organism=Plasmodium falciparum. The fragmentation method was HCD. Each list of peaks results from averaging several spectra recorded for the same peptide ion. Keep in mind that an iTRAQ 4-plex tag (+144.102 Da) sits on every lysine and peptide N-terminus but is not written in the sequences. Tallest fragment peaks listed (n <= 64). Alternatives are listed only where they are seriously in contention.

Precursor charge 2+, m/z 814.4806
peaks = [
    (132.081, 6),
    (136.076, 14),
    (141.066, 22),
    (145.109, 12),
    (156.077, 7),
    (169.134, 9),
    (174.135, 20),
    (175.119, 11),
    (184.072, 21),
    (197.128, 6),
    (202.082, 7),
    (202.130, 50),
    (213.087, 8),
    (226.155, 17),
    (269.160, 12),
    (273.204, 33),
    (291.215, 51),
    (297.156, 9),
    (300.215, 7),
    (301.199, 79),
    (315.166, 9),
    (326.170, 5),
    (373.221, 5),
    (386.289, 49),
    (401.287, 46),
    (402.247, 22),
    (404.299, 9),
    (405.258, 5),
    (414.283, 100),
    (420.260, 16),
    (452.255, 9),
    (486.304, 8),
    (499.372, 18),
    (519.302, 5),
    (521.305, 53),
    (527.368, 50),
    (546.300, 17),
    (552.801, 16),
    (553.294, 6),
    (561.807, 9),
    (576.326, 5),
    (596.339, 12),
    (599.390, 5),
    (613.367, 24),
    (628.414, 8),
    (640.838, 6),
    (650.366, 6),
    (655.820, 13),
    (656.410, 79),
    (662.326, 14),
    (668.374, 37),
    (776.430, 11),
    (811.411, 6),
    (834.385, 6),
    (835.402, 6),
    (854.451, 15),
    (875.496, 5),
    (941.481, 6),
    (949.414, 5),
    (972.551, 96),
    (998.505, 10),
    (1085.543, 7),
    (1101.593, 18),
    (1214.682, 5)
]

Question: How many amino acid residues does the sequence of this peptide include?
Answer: 13 residues.

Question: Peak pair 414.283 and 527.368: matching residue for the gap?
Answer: Gap 113.085: leucine or isoleucine (L/I), residue mass 113.084.

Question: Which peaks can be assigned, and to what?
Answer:
ion	m/z
Imm-Y	136.076
whole tag	145.109
internal PV-CO	169.134
a1	174.135
y1	175.119
internal PV	197.128
b1	202.130
internal PD	213.087
a2	273.204
b2	301.199
internal EPV	326.170
a3	386.289
y3	401.287
b3	414.283
a4	499.372
b4	527.368
y5-NH3	596.339
y5	613.367
a5	628.414
b5	656.410
y6	776.430
y7	875.496
y8	972.551
y9	1101.593
y10	1214.682

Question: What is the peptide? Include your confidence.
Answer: GVLIEPVYPDIIR
Reliability: very high
Alternatives: nothing close

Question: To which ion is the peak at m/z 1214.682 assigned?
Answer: The peak at m/z 1214.682 comes from y10, that is, the last 10 residues (IEPVYPDIIR), charge 1+.

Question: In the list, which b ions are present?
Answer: b1, b2, b3, b4 and b5.